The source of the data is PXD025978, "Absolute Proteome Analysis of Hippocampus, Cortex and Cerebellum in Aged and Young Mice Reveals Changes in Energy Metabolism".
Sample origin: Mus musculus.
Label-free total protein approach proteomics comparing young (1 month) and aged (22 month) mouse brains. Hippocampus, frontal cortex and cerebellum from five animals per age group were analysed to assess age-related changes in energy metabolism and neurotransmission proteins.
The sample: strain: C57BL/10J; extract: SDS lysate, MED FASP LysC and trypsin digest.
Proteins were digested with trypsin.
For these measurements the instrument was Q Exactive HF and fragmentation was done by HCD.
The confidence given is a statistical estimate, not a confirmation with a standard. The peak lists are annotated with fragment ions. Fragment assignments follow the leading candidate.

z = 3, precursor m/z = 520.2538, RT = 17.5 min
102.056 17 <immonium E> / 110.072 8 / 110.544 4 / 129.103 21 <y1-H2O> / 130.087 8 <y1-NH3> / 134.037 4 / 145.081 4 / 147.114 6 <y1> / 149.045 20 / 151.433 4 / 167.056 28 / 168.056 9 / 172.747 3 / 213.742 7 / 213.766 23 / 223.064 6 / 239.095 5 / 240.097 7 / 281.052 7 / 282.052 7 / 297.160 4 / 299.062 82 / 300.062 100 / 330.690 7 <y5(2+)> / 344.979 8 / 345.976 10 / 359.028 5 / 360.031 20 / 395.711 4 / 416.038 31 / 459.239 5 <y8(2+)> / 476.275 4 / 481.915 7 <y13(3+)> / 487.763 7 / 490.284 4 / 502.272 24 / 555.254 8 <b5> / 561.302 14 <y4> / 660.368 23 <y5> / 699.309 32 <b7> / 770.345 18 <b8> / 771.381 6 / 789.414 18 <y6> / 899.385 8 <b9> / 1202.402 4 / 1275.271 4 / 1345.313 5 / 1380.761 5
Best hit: N(deam)RAPDSGAEVEREK
Posterior probability: 95%
PTMs: deamidation on N1; Formula: C62H103N21O26; Precursor error: +0.8 ppm; Intensity explained: 29%; Backbone bonds with an ion: 8 of 13; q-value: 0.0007; Organism: Mus musculus; Observed mass: 1557.740 Da